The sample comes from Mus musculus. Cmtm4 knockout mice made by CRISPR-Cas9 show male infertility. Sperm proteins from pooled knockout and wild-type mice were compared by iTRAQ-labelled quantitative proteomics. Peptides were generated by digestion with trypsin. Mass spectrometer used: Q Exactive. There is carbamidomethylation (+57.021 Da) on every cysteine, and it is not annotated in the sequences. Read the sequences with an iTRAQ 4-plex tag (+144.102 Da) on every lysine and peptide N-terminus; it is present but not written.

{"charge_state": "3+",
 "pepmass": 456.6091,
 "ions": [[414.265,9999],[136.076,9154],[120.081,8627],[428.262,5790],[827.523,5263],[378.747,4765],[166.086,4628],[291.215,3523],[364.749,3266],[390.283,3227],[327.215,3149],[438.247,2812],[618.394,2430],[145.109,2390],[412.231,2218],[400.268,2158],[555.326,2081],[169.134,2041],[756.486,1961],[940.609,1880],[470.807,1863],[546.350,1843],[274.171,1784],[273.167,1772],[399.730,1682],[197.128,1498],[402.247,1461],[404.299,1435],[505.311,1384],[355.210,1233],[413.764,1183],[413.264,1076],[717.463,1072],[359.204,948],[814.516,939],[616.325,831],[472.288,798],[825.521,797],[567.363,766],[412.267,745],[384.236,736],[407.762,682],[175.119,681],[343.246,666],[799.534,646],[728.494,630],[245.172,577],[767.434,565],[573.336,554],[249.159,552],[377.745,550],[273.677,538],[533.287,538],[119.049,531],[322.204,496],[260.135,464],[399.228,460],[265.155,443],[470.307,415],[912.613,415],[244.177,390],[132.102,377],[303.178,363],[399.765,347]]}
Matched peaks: 166.09 (y(1) +F); 265.16 (y(2) +V); 546.35 (b(2) +EK); 273.68 (b(2)++); 322.20 (b(3)++ +P); 756.49 (b(4) +L); 378.75 (b(4)++); 827.52 (b(5) +A); 414.27 (b(5)++); 940.61 (b(6) +L); 470.81 (b(6)++); 728.49 (a(4)); 912.61 (a(6)); 120.08 (immonium F); 136.08 (immonium Y); 145.11 (whole tag)
Possible peptides:
- EKPLALYVF	firm, 99%
Formula: C62[13C]6H106N12[15N]2O15; Share of listed intensity explained: 46%; Cleavages seen: 7 of 8; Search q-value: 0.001; Observed mass: 1366.805 Da